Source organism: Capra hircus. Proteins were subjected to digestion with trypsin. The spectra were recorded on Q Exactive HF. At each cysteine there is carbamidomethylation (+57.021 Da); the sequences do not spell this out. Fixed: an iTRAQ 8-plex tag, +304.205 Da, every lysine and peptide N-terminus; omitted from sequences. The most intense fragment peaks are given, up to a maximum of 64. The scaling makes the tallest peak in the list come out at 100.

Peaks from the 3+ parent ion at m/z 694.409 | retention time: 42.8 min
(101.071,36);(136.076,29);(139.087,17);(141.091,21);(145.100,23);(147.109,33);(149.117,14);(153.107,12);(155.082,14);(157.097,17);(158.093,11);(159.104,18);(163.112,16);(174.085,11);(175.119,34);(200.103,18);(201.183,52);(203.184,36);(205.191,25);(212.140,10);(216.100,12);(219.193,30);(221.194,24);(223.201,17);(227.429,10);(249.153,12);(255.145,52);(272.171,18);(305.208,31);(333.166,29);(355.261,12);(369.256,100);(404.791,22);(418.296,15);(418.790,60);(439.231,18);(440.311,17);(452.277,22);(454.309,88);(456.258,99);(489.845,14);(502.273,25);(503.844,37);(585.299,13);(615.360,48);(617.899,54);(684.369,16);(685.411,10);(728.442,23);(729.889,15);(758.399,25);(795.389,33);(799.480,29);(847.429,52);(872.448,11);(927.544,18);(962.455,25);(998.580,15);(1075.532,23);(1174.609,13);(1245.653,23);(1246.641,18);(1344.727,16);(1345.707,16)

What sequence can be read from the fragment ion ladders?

Precursor: m/z 694.409; charge: 3+; neutral mass: 2080.205 Da.

y ladder from the C-terminus, baseline water + proton = 19.018:
y1 175.119: +156.101 = R
y2 272.171: +97.052 = P
y4 456.258: +184.087 = maybe P + S; order not shown
y5 585.299: +129.041 = E
y6 684.369: +99.070 = V
y7 847.429: +163.060 = Y
y8 962.455: +115.026 = D
y9 1075.532: +113.077 = L/I
y10 1174.609: +99.077 = V
y11 1245.653: +71.044 = A
y12 1344.727: +99.074 = V
MH+ exceeds the last y ion by 736.49, corresponding to K(+304.21) with the terminal +304.21

These singly charged ions give only part of the sequence: KVAVLDYVE<184.087>PR. L = Leu or Ile.

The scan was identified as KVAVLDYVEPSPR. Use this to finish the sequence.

184.087 = PS (calculated 184.085)
Its calculated mass is 2080.214 Da, and the precursor gives 2080.205.

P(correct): 0.99
Fragment annotation:
Y immonium 136.076
y1-NH3 158.093
y1 175.119
y2-NH3 255.145
y2 272.171
b1++ 369.256
b2++ 418.790
y4-NH3 439.231
b3++ 454.309
y4 456.258
b4++ 503.844
y5 585.299
b6++ 617.899
y6 684.369
y7 847.429
y8 962.455
y9 1075.532
y10 1174.609
y11 1245.653
y12 1344.727